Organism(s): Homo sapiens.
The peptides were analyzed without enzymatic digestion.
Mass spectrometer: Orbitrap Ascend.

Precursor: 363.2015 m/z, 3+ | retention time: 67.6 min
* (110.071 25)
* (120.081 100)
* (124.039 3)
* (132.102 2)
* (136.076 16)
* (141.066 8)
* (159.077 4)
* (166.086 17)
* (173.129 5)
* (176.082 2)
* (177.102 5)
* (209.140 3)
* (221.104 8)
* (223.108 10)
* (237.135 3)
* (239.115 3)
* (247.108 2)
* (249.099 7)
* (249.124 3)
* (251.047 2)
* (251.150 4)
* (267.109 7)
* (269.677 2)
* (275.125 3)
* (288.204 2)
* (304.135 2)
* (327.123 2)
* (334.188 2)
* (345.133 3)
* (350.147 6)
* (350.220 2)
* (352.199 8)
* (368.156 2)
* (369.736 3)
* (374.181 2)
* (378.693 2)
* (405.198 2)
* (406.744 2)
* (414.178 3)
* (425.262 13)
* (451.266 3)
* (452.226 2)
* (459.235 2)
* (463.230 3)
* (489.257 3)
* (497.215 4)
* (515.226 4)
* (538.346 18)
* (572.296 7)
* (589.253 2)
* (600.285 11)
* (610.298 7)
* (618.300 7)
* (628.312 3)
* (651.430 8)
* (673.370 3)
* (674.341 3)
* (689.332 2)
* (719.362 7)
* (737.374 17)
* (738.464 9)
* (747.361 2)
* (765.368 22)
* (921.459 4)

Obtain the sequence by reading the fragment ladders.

Neutral precursor mass: 1086.583 Da, from m/z 363.2015 at charge 3+.

Starting from water plus a proton (19.018), the y series reads from the C-terminus:
y1 132.102: +113.084 = L/I
y2 288.204: +156.102 = R
y3 425.262: +137.058 = H
y4 538.346: +113.084 = L/I
y5 651.430: +113.084 = L/I
y6 738.464: +87.034 = S
Remaining mass between the last y ion and MH+: 349.13 = possibly W + Y (order not shown)

Sequence with mass gaps: [gap 349.13]SLLHRL. L is written for L/I.

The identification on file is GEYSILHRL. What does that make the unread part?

GEY accounts for the 349.13 gap (calc. 349.127).
Calculated mass 1086.582 Da; observed 1086.583 Da.

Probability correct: 0.99
Ions assigned: 132.102 y(1), 288.204 y(2), 425.262 y(3), 538.346 y(4), 269.677 y(4)^2, 651.430 y(5), 738.464 y(6), 369.736 y(6)^2, 451.266 y(7)^2, 159.077 a(2), 110.071 imm H, 136.076 imm Y
Likely co-fragmented peptide: FEHTIHVGF, 3+, precursor 362.85. Ions: 166.086 y(1), 223.108 y(2), 414.178 b(3), 459.235 y(4), 515.226 b(4), 628.312 b(5), 673.370 y(6), 765.368 b(6), 921.459 b(8)